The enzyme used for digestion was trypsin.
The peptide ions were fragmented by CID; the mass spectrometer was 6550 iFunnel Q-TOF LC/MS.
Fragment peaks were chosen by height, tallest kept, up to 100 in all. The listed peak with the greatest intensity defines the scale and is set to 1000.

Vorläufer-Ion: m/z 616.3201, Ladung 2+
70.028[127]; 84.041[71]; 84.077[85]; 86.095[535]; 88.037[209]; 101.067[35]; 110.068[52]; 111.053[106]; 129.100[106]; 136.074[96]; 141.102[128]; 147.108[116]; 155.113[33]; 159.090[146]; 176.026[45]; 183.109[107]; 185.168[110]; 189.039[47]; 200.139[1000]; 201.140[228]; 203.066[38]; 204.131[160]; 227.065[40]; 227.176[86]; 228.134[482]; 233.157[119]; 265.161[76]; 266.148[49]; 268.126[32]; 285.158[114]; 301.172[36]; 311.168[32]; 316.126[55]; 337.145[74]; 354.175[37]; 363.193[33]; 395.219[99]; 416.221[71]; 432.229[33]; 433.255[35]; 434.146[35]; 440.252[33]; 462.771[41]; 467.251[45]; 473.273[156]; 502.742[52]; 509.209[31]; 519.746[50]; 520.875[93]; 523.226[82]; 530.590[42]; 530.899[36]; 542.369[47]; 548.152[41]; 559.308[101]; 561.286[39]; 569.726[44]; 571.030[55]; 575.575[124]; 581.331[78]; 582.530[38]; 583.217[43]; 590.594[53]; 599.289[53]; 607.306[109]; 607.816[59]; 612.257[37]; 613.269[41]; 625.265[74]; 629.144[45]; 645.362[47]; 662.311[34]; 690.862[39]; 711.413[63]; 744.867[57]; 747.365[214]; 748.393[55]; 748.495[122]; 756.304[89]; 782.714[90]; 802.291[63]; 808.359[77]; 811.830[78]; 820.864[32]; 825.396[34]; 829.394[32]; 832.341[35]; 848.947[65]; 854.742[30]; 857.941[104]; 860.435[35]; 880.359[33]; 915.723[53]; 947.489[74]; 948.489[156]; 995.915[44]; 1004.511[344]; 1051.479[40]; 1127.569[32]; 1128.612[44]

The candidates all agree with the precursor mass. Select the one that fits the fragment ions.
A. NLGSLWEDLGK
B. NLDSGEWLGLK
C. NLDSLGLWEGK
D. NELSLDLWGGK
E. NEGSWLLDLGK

Choose A, NLGSLWEDLGK. Count the b and y ions that match: 9 for A, 3 for B, 4 for C, 2 for D and 2 for E.

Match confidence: 99%
Assignments:
200.139  a2
86.095  imm(L/I)
228.134  b2
1004.511  y9
201.140  a2 isotope
747.365  y6
204.131  y2
159.090  imm(W)
285.158  b3
607.306  precursor-H2O++
559.308  y10++
947.489  y8
607.816  precursor-NH3++
561.286  y5
354.175  b4-H2O
860.435  y7
268.126  b3-NH3